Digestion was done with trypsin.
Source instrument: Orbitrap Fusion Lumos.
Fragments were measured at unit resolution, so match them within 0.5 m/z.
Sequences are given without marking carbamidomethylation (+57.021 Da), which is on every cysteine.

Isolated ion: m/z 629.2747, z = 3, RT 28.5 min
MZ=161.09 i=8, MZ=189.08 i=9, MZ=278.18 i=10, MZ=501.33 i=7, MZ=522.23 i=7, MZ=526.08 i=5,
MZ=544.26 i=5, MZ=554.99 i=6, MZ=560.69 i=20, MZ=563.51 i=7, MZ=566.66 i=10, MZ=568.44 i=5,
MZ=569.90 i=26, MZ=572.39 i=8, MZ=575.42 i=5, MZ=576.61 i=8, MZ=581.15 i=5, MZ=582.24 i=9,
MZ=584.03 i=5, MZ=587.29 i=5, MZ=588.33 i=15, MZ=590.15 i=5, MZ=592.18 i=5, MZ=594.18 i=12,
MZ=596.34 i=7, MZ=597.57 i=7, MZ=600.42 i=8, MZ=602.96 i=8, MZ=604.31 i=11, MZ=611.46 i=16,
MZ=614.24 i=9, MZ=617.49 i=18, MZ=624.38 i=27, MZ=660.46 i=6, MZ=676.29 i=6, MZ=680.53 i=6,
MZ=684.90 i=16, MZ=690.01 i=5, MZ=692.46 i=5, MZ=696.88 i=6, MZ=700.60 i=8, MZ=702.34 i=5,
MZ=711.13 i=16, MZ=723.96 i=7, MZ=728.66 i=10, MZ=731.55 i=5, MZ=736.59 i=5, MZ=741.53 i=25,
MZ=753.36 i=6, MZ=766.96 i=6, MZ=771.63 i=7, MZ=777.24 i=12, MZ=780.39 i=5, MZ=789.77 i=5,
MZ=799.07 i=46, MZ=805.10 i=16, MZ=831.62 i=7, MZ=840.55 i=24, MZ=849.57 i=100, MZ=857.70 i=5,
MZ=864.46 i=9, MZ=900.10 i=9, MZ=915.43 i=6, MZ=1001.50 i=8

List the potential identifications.
* STTDLDDHHSNRNDMK | 99%

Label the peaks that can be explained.
a2 (161.09), b2 (189.08), y2 (278.18), y8 2+ (501.33), y14 3+ (566.66), y9 2+ (569.90), y11 2+ (684.90), y12 2+ (741.53), y6 (777.24), y13 2+ (799.07), b14 2+ (805.10), y14-H2O 2+ (840.55), y14 2+ (849.57), y7 (864.46), y15 2+ (900.10), y8 (1001.50)